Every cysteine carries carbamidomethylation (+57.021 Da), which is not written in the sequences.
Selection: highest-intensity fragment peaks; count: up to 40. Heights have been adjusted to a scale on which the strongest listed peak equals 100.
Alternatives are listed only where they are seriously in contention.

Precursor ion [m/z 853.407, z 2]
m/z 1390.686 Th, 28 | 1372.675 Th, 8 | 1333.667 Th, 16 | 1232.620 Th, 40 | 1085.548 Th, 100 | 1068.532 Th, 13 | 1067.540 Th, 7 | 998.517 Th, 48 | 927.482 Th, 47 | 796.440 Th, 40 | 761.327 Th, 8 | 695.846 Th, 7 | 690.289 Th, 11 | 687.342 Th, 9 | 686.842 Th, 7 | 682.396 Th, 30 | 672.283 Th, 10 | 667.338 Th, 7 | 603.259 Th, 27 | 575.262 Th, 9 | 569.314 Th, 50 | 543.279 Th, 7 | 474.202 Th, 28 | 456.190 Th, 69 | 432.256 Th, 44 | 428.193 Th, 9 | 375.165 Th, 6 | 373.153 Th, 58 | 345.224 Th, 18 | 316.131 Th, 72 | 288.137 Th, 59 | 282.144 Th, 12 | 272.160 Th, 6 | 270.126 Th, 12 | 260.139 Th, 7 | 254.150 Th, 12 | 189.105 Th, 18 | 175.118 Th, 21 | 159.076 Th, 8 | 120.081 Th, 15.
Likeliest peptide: (ac)-CIGTFSAMNLHSGLR
Est. probability: 99%
Modifications: acetylation on the N-terminus; Monoisotopic mass: 1704.8076 Da; Matched intensity: 92%; Measured neutral mass: 1704.799 Da
Peak annotations:
m/z 1390.686 Th, 28 <y13> | 1372.675 Th, 8 <y13-H2O> | 1333.667 Th, 16 <y12> | 1232.620 Th, 40 <y11> | 1085.548 Th, 100 <y10> | 1068.532 Th, 13 <y10-NH3> | 1067.540 Th, 7 <y10-H2O> | 998.517 Th, 48 <y9> | 927.482 Th, 47 <y8> | 796.440 Th, 40 <y7> | 761.327 Th, 8 <b7-H2O> | 695.846 Th, 7 <y13^2+> | 690.289 Th, 11 <b6-H2O> | 687.342 Th, 9 <y13-H2O^2+ iso1> | 686.842 Th, 7 <y13-H2O^2+> | 682.396 Th, 30 <y6> | 672.283 Th, 10 <none> | 667.338 Th, 7 <y12^2+> | 603.259 Th, 27 <b5-H2O> | 575.262 Th, 9 <none> | 569.314 Th, 50 <y5> | 543.279 Th, 7 <y10^2+> | 474.202 Th, 28 <b4> | 456.190 Th, 69 <b4-H2O> | 432.256 Th, 44 <y4> | 428.193 Th, 9 <none> | 375.165 Th, 6 <none> | 373.153 Th, 58 <b3> | 345.224 Th, 18 <y3> | 316.131 Th, 72 <b2> | 288.137 Th, 59 <a2> | 282.144 Th, 12 <none> | 272.160 Th, 6 <int IGT> | 270.126 Th, 12 <none> | 260.139 Th, 7 <none> | 254.150 Th, 12 <int IGT-H2O> | 189.105 Th, 18 <none> | 175.118 Th, 21 <y1> | 159.076 Th, 8 <int GT> | 120.081 Th, 15 <imm(F)>.

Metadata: Sample organism: Homo sapiens. Frag. method: HCD.